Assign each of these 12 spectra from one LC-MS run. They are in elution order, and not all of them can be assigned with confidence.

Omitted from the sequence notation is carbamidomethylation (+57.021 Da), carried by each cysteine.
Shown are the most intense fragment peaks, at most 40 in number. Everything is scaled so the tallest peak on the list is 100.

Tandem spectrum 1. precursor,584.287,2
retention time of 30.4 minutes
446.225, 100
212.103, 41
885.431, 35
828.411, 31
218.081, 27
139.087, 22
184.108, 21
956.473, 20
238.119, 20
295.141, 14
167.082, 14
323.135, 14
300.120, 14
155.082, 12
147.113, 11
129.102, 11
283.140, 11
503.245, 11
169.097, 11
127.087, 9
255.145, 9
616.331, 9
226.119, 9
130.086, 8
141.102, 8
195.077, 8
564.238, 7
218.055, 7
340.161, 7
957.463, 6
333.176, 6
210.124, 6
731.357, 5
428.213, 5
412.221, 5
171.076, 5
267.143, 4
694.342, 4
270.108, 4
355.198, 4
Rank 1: DGKP(ox)GPPGEP(ox)GK - doubtful; alternatively DGKPGPP(ox)GEP(ox)GK - doubtful
Annotation (top candidate): y1-H2O 129.102; y1-NH3 130.086; y1 147.113; b3-H2O 283.140; int(GEP(ox)) 300.120; y4-H2O 428.213; y4 446.225; y5 503.245

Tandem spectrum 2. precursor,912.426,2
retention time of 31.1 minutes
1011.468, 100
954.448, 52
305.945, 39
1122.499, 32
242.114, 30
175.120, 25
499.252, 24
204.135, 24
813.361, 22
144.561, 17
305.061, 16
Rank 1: GEP(ox)GATGVQGPP(ox)GPAGEEGK - doubtful
Annotation: y2 204.135; int(P(ox)GA) 242.114; int(P(ox)GATGV) 499.252; b9 813.361; y10 954.448; y11 1011.468; y12-NH3 1122.499

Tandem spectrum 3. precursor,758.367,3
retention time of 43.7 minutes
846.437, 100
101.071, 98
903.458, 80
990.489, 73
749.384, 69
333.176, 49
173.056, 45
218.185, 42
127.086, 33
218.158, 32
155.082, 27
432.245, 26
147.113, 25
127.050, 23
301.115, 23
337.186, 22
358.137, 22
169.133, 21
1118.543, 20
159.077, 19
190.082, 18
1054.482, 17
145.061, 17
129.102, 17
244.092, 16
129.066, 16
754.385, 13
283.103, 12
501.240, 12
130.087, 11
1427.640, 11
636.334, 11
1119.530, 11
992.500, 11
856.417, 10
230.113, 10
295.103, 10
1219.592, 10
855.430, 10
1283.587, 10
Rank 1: GDQGPVGRTGETGASGPP(ox)GFVGEK - leaning
Annotation: imm Q 101.071; int(GP-CO) 127.086; int(GA) 129.066; y1-H2O 129.102; y1-NH3 130.087; a2 145.061; y1 147.113; int(GP) 155.082; int(TG) 159.077; b2 173.056; int(TGA) 230.113; int(DQ) 244.092; b3-H2O 283.103; b3 301.115; y3 333.176; b4 358.137; y4 432.245; y6 636.334; y7 749.384; y8 846.437; y9 903.458; y10 990.489; b11 1054.482; y12 1118.543; y13 1219.592; b14 1283.587; b16 1427.640

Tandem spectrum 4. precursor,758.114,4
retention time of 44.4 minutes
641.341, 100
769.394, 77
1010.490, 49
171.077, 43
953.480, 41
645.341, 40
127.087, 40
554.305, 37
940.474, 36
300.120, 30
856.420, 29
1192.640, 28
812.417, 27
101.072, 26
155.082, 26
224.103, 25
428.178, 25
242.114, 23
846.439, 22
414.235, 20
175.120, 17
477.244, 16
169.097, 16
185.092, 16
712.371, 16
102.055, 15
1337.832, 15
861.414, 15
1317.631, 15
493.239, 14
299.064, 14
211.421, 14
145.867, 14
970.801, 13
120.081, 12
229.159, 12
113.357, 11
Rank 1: GHRGFSGLQGPPGSP(ox)GSP(ox)GEQGPSGASGPAGPR - doubtful; alternatively GHRGFSGLQGPP(ox)GSPGSP(ox)GEQGPSGASGPAGPR - doubtful; alternatively GHRGFSGLQGPP(ox)GSP(ox)GSPGEQGPSGASGPAGPR - doubtful
Annotation (top candidate): imm Q 101.072; imm E 102.055; imm F 120.081; int(GP-CO) 127.087; int(GP) 155.082; int(PA) 169.097; int(P(ox)G) 171.077; y1 175.120; int(PS) 185.092; int(PGS-H2O) 224.103; int(PGS) 242.114; int(P(ox)GE) 300.120; int(P(ox)GEQ) 428.178; y11++ 477.244; y6 554.305; y7 641.341; y8 712.371; y9 769.394; b8 812.417; y10 856.420; b9 940.474; y11 953.480; y12 1010.490; b14-H2O 1317.631

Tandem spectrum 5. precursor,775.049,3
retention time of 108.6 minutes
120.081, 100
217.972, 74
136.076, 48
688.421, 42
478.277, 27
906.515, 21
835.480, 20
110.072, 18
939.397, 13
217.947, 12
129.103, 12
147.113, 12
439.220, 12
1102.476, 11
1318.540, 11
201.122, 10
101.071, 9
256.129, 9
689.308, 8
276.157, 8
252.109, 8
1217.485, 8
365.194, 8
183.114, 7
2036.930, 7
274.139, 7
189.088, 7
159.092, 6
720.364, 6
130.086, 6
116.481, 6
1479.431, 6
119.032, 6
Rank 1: HNIIPIFAVTN(deam)YSYSYYEK - fairly confident
Modified residues: deamidation on N11
Residues whose order the peaks leave open: H1-N2, P5-I6, S13-Y14, S15-Y16
Annotation: imm H 110.072; imm F 120.081; y1-H2O 129.103; y1-NH3 130.086; imm Y 136.076; y1 147.113; int(VT-H2O) 183.114; int(VT) 201.122; b2 252.109; y2 276.157; b3 365.194; y3 439.220; b4 478.277; b6 688.421; y5 689.308; b7 835.480; b8 906.515; y7 939.397; y8 1102.476; y9 1217.485; y10 1318.540

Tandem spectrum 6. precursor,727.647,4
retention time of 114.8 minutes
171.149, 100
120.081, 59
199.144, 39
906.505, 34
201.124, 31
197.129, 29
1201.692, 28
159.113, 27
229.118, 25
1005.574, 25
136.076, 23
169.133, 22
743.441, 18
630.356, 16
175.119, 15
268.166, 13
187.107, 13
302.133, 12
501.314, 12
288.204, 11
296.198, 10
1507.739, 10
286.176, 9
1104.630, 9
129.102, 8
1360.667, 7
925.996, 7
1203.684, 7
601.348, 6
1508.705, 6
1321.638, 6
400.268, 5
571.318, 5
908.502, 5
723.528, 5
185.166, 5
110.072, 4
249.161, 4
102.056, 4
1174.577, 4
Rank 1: VVSVDISFRPLN(deam)ETFPVVYIETPKR selected as M+1 - fairly confident
Modified residues: deamidation on N12
Residues whose order the peaks leave open: V4-F15, P23-K24
Annotation: imm E 102.056; imm F 120.081; imm Y 136.076; int(VS-CO) 159.113; int(PV-CO) 169.133; a2 171.149; y1 175.119; int(VS) 187.107; int(PV) 197.129; b2 199.144; int(IS) 201.124; int(DI) 229.118; b3-H2O 268.166; b3 286.176; int(PVV) 296.198; int(SVD) 302.133; y3 400.268; y4 501.314; y10++ 601.348; y5 630.356; y6 743.441; y7 906.505; y8 1005.574; y9 1104.630; y10 1201.692

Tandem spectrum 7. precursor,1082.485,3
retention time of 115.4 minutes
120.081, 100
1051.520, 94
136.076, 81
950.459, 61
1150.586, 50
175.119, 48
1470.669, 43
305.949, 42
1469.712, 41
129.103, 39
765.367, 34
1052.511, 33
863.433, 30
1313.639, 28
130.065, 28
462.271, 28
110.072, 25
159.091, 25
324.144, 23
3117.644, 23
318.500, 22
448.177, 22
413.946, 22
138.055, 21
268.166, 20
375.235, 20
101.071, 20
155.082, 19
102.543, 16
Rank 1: WGLEDIMFMGDFNAGCSYVTSSQWSSIR selected as M+1 - fairly confident
Modified residues: only the fixed ones
Residues whose order the peaks leave open: W1-S17, S22-W24, S26-I27
Annotation: imm Q 101.071; imm F 120.081; imm Y 136.076; imm W 159.091; y1 175.119; y3 375.235; y4 462.271; y7 863.433; y8 950.459; y9 1051.520; y10 1150.586; y11 1313.639

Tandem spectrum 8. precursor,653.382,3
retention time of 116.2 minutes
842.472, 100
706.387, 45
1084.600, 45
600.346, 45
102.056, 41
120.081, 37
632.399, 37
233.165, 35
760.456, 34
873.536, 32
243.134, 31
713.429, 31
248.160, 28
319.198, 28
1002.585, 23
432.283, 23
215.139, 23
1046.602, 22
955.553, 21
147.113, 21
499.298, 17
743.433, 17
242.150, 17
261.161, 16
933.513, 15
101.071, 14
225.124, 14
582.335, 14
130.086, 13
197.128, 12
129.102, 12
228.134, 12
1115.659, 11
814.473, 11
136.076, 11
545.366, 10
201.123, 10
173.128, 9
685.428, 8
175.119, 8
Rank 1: RTLQTLEIELQSLLATK selected as M+1 - confident
Modified residues: none
Residues whose order the peaks leave open: R1-Q4
Annotation: imm Q 101.071; imm E 102.056; y1-H2O 129.102; y1-NH3 130.086; y1 147.113; int(SL-CO) 173.128; int(TL-H2O) 197.128; int(SL) 201.123; int(TL) 215.139; int(LE-H2O) 225.124; int(LQ) 242.150; int(LE) 243.134; y2 248.160; y3 319.198; y4 432.283; b4 499.298; y5 545.366; b5-H2O 582.335; b5 600.346; y6 632.399; b6 713.429; y7-NH3 743.433; y7 760.456; a7 814.473; b7 842.472; y8 873.536; b8 955.553; y9 1002.585; b9 1084.600; y10 1115.659

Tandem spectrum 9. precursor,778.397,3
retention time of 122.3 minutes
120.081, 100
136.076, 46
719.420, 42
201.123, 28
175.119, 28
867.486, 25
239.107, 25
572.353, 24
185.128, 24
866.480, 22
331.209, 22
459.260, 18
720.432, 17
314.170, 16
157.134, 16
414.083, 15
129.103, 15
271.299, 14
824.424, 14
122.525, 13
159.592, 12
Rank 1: ALELQFGM(ox)N(deam)ASSSLFFLQGVR selected as M+1 - leaning; alternatively ALELQ(deam)FGM(ox)NASSSLFFLQGVR selected as M+1 - doubtful; alternatively ALELQFGM(ox)NASSSLFFLQGVR selected as M+2 - doubtful
Annotation (top candidate): imm F 120.081; a2 157.134; y1 175.119; b2 185.128; int(SL) 201.123; b3 314.170; y3 331.209; y4 459.260; y5 572.353; y6 719.420; y7 866.480; y7 M+1 867.486

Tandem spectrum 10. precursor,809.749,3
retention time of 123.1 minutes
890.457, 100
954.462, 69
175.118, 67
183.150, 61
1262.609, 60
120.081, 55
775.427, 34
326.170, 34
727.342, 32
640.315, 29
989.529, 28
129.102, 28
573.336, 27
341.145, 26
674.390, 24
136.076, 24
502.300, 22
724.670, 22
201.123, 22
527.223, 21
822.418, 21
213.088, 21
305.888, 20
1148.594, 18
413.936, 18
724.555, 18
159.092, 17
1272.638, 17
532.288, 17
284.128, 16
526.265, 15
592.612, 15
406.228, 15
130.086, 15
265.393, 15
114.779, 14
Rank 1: DPAGWLSINPIN(deam)GTVDTTAVLDR selected as M+1 - fairly confident
Modified residues: deamidation on N12
Residues whose order the peaks leave open: D1-P2, I8-N9, P10-I11, N12-T14, V20-D22
Annotation: imm W 159.092; y1 175.118; int(LS) 201.123; b2 213.088; b3 284.128; int(PIN(deam)) 326.170; b4 341.145; y4 502.300; b5 527.223; y5 573.336; b6 640.315; y6 674.390; b7 727.342; y7 775.427; b8-H2O 822.418; y8 890.457; b9 954.462; y9 989.529; y12 1262.609

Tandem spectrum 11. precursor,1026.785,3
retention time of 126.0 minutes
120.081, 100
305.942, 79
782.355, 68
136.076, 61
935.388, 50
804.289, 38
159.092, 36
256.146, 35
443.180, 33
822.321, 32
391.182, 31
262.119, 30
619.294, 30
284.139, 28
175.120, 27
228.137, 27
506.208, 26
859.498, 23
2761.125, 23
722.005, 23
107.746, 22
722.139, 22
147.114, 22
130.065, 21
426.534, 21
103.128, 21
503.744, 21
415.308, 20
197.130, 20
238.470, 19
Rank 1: DPETDTYILFNPWCEEDAVYLDDEK selected as M+1 - fairly confident
Modified residues: only the fixed ones
Residues whose order the peaks leave open: D1-T4, D5-Y7, L9-V19, D23-E24
Annotation: imm F 120.081; imm Y 136.076; y1 147.114; imm W 159.092; int(PW-CO) 256.146; int(FN) 262.119; int(PW) 284.139; y3 391.182; b4 443.180; y4 506.208; y5 619.294; y6 782.355; b7-H2O 804.289; b7 822.321; b8 935.388

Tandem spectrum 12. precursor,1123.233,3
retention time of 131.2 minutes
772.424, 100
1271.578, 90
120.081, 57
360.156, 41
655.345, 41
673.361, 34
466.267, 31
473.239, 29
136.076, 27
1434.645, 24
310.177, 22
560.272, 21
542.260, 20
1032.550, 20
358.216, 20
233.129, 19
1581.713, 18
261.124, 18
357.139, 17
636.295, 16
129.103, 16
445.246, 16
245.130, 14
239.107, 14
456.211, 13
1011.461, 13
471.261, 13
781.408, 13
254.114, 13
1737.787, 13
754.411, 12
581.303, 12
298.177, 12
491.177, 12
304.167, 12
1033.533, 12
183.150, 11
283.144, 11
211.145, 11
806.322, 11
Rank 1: DPFLSLVPYPISTTVGVFYPYN(deam)DTVDGVYK - fairly confident
Modified residues: deamidation on N22
Residues whose order the peaks leave open: D1-F3, P8-Y9, P10-V15, G16-V17, P20-Y21, N22-D23, T24-D26, G27-V28, Y29-K30
Annotation: imm F 120.081; y1-H2O 129.103; imm Y 136.076; int(PI-CO) 183.150; int(PI) 211.145; int(PY-CO) 233.129; int(PF) 245.130; int(PY) 261.124; int(PIS) 298.177; int(GVF) 304.167; y2 310.177; int(PFL) 358.216; b3 360.156; a4 445.246; y4 466.267; int(PYPI) 471.261; b4 473.239; int(PYN(deam)D) 491.177; b5-H2O 542.260; b5 560.272; y11++ 636.295; b6-H2O 655.345; b6 673.361; b7-H2O 754.411; b7 772.424; y7 781.408; y9 1011.461; b9 1032.550; y11 1271.578; y12 1434.645; y13 1581.713; y15 1737.787

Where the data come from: The material is from Mus musculus. Skin fractionated by sequential buffers; 10 µg soluble protein or 5 mg pellet reduced, alkylated, PNGase-F deglycosylated, Lys-C/trypsin digested, C18 desalted; LC-MS/MS on Q Exactive HF. Sample conditions: material: back skin; extract: enzymatic decellularization (phospholipase A2). Proteins were cut into peptides with trypsin. Spectra from Q Exactive HF.